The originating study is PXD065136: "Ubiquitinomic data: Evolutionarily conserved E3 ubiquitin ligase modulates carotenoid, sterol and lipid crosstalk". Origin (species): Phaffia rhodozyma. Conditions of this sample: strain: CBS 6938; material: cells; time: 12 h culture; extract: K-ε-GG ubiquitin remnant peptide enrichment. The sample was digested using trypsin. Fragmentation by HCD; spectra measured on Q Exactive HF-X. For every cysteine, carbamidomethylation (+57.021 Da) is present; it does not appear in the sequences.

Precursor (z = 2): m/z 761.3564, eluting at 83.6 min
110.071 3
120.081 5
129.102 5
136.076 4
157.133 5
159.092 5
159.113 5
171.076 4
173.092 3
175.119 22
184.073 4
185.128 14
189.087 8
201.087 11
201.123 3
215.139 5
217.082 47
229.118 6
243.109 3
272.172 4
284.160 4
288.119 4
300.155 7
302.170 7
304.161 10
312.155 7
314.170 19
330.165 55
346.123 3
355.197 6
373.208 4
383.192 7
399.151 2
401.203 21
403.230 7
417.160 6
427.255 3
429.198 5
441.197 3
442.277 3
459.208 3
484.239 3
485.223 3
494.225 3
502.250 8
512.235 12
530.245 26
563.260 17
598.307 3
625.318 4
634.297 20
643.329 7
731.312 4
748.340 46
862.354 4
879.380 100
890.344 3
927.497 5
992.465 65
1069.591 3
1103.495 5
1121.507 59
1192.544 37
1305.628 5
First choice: TDLAEIMNACVER - very strong
Molecular formula: C61H104N18O23S2
Source protein: Aminoimidazole ribonucleotide synthetase (A0A0F7SFQ7)
Protein positions: 314-326
Taxon: Phaffia rhodozyma
Neutral mass: 1520.698 Da
Residues the ladder does not order: T1-D2
What each peak is:
175.119,y1
304.161,y2
403.230,y3
563.260,y4
634.297,y5
748.340,y6
879.380,y7
992.465,y8
1121.507,y9
1192.544,y10
1305.628,y11
217.082,b2
330.165,b3
401.203,b4
530.245,b5
643.329,b6
731.312,y6-NH3
862.354,y7-NH3
1103.495,y9-H2O
312.155,b3-H2O
383.192,b4-H2O
512.235,b5-H2O
625.318,b6-H2O
189.087,a2
302.170,a3
373.208,a4
502.250,a5
157.133,int. LA-CO
173.092,int. AE-CO
185.128,int. LA
201.087,int. AE
201.123,int. DL-CO
229.118,int. DL
300.155,int. DLA
314.170,int. LAE
427.255,int. LAEI
429.198,int. DLAE